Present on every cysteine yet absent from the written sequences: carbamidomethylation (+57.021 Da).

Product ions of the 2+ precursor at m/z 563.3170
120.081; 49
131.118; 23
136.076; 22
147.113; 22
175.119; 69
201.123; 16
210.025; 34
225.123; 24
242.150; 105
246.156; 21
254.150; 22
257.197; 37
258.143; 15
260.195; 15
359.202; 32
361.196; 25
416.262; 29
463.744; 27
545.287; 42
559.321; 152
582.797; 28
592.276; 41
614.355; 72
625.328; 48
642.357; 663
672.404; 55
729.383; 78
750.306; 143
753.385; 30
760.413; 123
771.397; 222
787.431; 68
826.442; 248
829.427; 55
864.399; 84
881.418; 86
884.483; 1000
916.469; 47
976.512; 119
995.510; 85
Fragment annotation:
y1 175.119
y2 246.156
y4 416.262
y6 642.357
y7 771.397
y8 884.483
b2 242.150
y6-NH3 625.328
y7-H2O 753.385
y9-NH3 995.510
b2-NH3 225.123
Suggested sequence: LQLEPEAVAR (prob. 99%)
Theoretical neutral mass: 1124.6190 Da | Error: +0.4 ppm | Share of listed intensity explained: 56% | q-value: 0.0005 | Precursor neutral mass: 1124.619 Da | Order not shown by the fragments: L1-Q2, P5-E6, A7-V8

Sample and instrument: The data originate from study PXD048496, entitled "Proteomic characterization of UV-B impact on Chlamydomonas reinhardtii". The specimen is from Chlamydomonas reinhardtii. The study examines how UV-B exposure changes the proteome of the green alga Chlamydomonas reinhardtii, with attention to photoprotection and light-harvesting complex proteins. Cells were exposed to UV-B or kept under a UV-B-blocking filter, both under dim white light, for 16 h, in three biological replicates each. Experimental condition: material: cells, membrane-enriched pellet; treatment: UV-B; time: 16 h; medium: High Salt Medium. The digesting enzyme was trypsin. Run on Q Exactive HF.